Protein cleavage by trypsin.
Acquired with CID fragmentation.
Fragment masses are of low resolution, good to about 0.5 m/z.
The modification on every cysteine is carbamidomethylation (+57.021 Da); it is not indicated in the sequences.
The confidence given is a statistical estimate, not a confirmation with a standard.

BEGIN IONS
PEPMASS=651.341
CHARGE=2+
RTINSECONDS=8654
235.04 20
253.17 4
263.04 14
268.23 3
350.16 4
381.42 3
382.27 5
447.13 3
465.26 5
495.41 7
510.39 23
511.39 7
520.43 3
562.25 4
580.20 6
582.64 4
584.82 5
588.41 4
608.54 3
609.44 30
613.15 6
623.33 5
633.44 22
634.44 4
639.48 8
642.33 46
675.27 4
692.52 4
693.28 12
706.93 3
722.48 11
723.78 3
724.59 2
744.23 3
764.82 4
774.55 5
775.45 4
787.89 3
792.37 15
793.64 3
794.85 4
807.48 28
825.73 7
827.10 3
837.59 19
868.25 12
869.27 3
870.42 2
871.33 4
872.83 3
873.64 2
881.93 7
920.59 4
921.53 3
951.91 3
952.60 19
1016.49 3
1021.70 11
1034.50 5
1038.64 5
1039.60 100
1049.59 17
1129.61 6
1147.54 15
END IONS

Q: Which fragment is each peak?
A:
y2	268.23
y3	381.42
y4	510.39
y5	609.44
y6	722.48
y7	837.59
y8	952.60
y9	1039.60
y9(2+)	520.43
b2	263.04
b3	350.16
b4	465.26
b5	580.20
b6	693.28
b7	792.37
b9	1034.50
b10	1147.54
b4-H2O	447.13
b5-H2O	562.25
b6-H2O	675.27
b9-H2O	1016.49
b10-H2O	1129.61
a2	235.04
prec-H2O(2+)	642.33
y4 13C	511.39

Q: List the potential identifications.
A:
  DFSDDIVELLK[+8.0142] 99%

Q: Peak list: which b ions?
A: b2, b3, b4, b5, b6, b7, b9 and b10.

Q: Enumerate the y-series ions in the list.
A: y2, y3, y4, y5, y6, y7, y8 and y9.

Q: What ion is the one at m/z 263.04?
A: mz=263.04; ion=b2; description=the first 2 residues (DF), charge 1+